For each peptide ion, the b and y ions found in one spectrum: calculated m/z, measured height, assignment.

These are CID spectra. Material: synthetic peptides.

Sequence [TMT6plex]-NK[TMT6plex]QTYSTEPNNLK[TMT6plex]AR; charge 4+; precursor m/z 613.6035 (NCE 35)
302.211|1 = y3^2;
344.213|2 = b1;
351.239|4 = b2^2;
358.753|3 = y4^2;
415.268|72 = b3^2;
424.580|5 = y9^3;
465.792|9 = b4^2;
472.796|2 = y6^2;
521.322|83 = y7^2;
547.324|11 = b5^2;
584.314|2 = y13^3;
585.843|5 = y8^2;
590.840|10 = b6^2;
603.414|2 = y3;
636.367|2 = y9^2;
641.364|9 = b7^2;
679.883|7 = y10^2;
701.471|1 = b2;
703.400|5 = y14^3;
705.885|100 = b8^2;
736.086|5 = b13^3;
754.411|6 = b9^2;
759.765|21 = b14^3;
761.415|10 = y11^2;
811.939|84 = y12^2;
830.541|2 = y5;
868.454|3 = b11^2;
875.968|1 = y13^2;
924.996|1 = b12^2;
944.584|1 = y6;
1041.637|2 = y7;
1410.763|1 = b8

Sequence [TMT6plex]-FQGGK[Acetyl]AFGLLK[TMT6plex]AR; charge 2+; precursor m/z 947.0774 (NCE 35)
377.239|45 = b1;
504.279|7 = b7^2;
505.297|56 = b2;
517.340|2 = y7^2;
532.790|2 = b8^2;
552.858|3 = y8^2;
562.319|18 = b3;
589.332|2 = b9^2;
603.414|30 = y3;
619.340|19 = b4;
637.911|7 = y9^2;
666.422|9 = y10^2;
694.932|12 = y11^2;
716.498|30 = y4;
758.962|32 = y12^2;
789.446|76 = b5;
824.503|67 = b11^2;
829.582|14 = y5;
860.022|70 = b12^2;
860.483|100 = b6;
886.604|76 = y6;
1007.551|45 = b7;
1033.672|57 = y7;
1064.573|24 = b8;
1104.709|89 = y8;
1177.657|28 = b9;
1274.815|17 = y9;
1290.741|22 = b10;
1331.836|30 = y10;
1388.858|96 = y11;
1516.916|71 = y12;
1647.999|17 = b11;
1719.036|32 = b12

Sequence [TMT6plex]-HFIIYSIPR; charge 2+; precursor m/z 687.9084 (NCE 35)
272.172|9 = y2;
367.229|38 = b1;
370.736|7 = b4^2;
385.256|5 = y3;
452.268|2 = b5^2;
472.288|19 = y4;
495.784|3 = b6^2;
504.797|2 = y8^2;
514.298|32 = b2;
552.326|2 = b7^2;
600.853|3 = b8^2;
627.382|44 = b3;
635.351|35 = y5;
740.466|31 = b4;
748.435|49 = y6;
861.519|60 = y7;
903.529|18 = b5;
990.561|14 = b6;
1008.588|100 = y8;
1103.645|4 = b7;
1200.698|7 = b8

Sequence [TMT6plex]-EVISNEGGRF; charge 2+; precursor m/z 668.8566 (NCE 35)
322.187|2 = y2;
340.162|1 = y6^2;
359.213|47 = b1;
379.209|2 = y3;
436.230|76 = y4;
458.281|59 = b2;
565.273|8 = y5;
571.365|58 = b3;
586.317|100 = b9^2;
658.397|14 = b4;
679.316|6 = y6;
766.348|42 = y7;
772.440|23 = b5;
879.432|52 = y8;
901.483|85 = b6;
958.504|12 = b7;
978.500|53 = y9;
1015.526|12 = b8

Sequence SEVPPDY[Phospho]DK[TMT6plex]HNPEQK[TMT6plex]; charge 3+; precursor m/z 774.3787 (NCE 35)
376.276|3 = y1;
413.203|1 = b4;
422.740|1 = y5^2;
491.269|2 = y6^2;
504.334|2 = y2;
625.283|2 = b6;
633.377|2 = y3;
669.898|100 = y7^2;
727.412|5 = y8^2;
730.430|20 = y4;
739.332|26 = b10^2;
796.353|6 = b11^2;
844.473|2 = y5;
848.927|4 = y9^2;
906.440|2 = y10^2;
909.401|2 = b13^2;
954.966|6 = y11^2;
973.430|3 = b14^2;
983.339|2 = b8;
1003.493|10 = y12^2

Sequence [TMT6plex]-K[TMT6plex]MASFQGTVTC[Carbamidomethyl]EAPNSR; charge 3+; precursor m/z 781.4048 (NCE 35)
262.151|3 = y2;
294.218|3 = b1^2;
359.738|3 = b2^2;
467.706|3 = y8^2;
512.307|17 = b5^2;
567.764|1 = y10^2;
596.275|3 = y11^2;
673.326|26 = y6;
704.905|55 = b9^2;
718.469|4 = b2;
733.838|8 = y13^2;
789.506|6 = b3;
812.873|3 = y15^2;
833.357|36 = y7;
876.538|9 = b4;
878.393|5 = y16^2;
899.965|34 = b12^2;
934.405|96 = y8;
935.484|100 = b13^2;
984.010|1 = b14^2;
1023.606|10 = b5;
1033.473|29 = y9;
1041.032|3 = b15^2;
1084.548|13 = b16^2;
1134.521|12 = y10;
1151.665|9 = b6;
1191.542|36 = y11;
1208.686|4 = b7;
1309.734|5 = b8;
1319.601|6 = y12;
1408.802|6 = b9;
1466.669|4 = y13;
1509.850|1 = b10;
1553.701|4 = y14;
1624.738|1 = y15

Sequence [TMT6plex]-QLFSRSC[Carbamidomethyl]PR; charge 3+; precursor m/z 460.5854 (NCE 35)
175.119|13 = y1;
216.605|1 = y3^2;
260.121|2 = y4^2;
272.172|20 = y2;
338.171|7 = y5^2;
358.229|58 = b1;
381.687|11 = y6^2;
431.261|57 = b5^2;
432.202|34 = y3;
471.313|100 = b2;
474.777|6 = b6^2;
511.764|35 = y8^2;
519.234|75 = y4;
554.792|98 = b7^2;
603.319|36 = b8^2;
618.381|38 = b3;
675.336|2 = y5;
705.413|12 = b4;
762.368|3 = y6;
861.514|1 = b5

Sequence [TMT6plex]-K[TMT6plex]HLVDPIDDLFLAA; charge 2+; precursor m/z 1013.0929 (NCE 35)
587.428|5 = b1;
631.405|4 = b7^2;
688.919|21 = b8^2;
724.487|3 = b2;
746.432|50 = b9^2;
802.974|45 = b10^2;
837.571|5 = b3;
876.508|92 = b11^2;
877.467|8 = y8;
933.050|100 = b12^2;
936.639|12 = b4;
968.569|54 = b13^2;
974.519|12 = y9;
1051.666|59 = b5;
1261.803|2 = b7;
1376.830|4 = b8;
1438.758|1 = y13;
1491.857|2 = b9

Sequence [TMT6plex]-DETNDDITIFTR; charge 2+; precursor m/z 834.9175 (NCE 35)
276.167|1 = y2;
345.197|19 = b1;
423.235|6 = y3;
474.240|17 = b2;
536.319|5 = y4;
547.777|2 = y9^2;
575.287|6 = b3;
637.367|9 = y5;
689.330|9 = b4;
750.451|100 = y6;
804.357|73 = b5;
865.478|58 = y7;
919.384|98 = b6;
980.505|6 = y8;
1032.468|13 = b7;
1094.548|8 = y9;
1133.516|12 = b8;
1195.595|20 = y10;
1246.600|10 = b9;
1324.638|14 = y11;
1393.668|5 = b10;
1494.716|6 = b11